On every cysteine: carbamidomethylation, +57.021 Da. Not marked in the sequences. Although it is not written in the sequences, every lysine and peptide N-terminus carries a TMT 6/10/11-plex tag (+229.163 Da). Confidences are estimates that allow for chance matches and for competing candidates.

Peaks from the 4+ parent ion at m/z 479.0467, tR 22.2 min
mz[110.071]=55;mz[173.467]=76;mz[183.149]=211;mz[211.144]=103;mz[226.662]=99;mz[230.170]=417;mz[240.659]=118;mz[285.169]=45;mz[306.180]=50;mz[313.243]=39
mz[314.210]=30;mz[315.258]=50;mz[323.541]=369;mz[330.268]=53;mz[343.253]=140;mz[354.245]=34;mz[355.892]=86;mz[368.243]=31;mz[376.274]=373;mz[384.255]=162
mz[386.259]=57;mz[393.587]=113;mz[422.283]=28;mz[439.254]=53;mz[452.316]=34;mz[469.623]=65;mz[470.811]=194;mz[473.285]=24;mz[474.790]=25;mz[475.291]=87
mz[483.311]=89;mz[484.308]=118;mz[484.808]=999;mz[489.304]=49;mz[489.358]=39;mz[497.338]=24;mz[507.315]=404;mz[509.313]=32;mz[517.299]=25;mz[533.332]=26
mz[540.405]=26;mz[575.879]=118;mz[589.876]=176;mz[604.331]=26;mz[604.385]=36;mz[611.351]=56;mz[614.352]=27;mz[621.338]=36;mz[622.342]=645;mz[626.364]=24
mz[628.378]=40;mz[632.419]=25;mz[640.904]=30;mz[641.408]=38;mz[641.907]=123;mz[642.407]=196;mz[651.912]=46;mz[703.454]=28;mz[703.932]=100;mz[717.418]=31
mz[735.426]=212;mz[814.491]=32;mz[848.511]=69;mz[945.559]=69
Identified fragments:
376.274	y1
507.315	y2
622.342	y3
735.426	y4
848.511	y5
945.559	y6
473.285	y6(2+)
651.912	y7(2+)
343.253	b1
240.659	b2(2+)
611.351	b3
306.180	b3(2+)
484.808	b4(2+)
323.541	b4(3+)
533.332	b5(2+)
355.892	b5(3+)
589.876	b6(2+)
393.587	b6(3+)
703.932	b8(2+)
469.623	b8(3+)
489.304	y2-H2O
604.331	y3-H2O
717.418	y4-H2O
315.258	a1
452.316	a2
474.790	parent-NH3(4+)
183.149	internal PL-CO
211.144	internal PL
439.254	internal PLID
626.364	internal HMK
110.071	imm(H)
230.170	whole tag
Candidate peptides:
* IHMKPLIDMK 99%
Modifications: only the fixed ones
Calculated monoisotopic mass: 1912.1611 Da
Explained intensity: 72%
Bonds covered: 9 of 9
Measured neutral mass: 1912.158 Da
Order taken from the database: none

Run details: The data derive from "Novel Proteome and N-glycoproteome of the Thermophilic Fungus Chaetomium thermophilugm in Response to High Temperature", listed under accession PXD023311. Biological source: Thermochaetoides thermophila. Sample conditions: strain: CGMCC 3.17990; material: mycelium; medium: CCM medium; time: 3 days growth; temperature: 30, 50 and 55 °C mixed in one TMT set; fraction: 8. The peptides come from proteins digested with trypsin. Mass spectrometer: Q Exactive Plus. Fragmentation method: HCD.